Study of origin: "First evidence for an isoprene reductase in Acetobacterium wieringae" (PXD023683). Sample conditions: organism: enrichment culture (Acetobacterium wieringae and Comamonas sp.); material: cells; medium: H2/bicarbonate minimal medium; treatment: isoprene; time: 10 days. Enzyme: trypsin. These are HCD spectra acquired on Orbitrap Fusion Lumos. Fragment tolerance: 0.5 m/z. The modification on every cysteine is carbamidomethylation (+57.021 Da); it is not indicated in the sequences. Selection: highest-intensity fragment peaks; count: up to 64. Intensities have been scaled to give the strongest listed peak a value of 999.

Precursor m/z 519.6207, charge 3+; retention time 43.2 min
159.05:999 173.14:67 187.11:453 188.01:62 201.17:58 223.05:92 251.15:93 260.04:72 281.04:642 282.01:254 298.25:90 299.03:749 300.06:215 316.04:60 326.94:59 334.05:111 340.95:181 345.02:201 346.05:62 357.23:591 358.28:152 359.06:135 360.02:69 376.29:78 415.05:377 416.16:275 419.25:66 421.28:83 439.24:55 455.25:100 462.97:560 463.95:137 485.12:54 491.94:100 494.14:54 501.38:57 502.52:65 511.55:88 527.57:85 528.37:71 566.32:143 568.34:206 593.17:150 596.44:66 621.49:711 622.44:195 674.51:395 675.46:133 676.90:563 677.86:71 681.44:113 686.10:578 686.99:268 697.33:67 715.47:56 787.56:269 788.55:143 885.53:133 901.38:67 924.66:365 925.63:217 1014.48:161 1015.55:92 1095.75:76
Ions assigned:
ion	m/z
a2	159.05
b2	187.11
b3	316.04
y3	357.23
y3 13C	358.28
y11³⁺	415.05
y8²⁺	462.97
y10²⁺	593.17
y11²⁺	621.49
y6	674.51
y6 13C	675.46
y12-H2O²⁺	676.90
y12²⁺	686.10
y7	787.56
y7 13C	788.55
y8	924.66
y8 13C	925.63
Interpretation: DAEGFIHLFGLPLK, 0.99
PTMs: none; Calculated monoisotopic mass: 1555.8399 Da; Precursor error: +0.3 ppm; Matched intensity: 52%; Bond coverage: 7 of 13; Order not fixed by the main ion series: D1-A2, F5-I6, F9-L11, P12-K14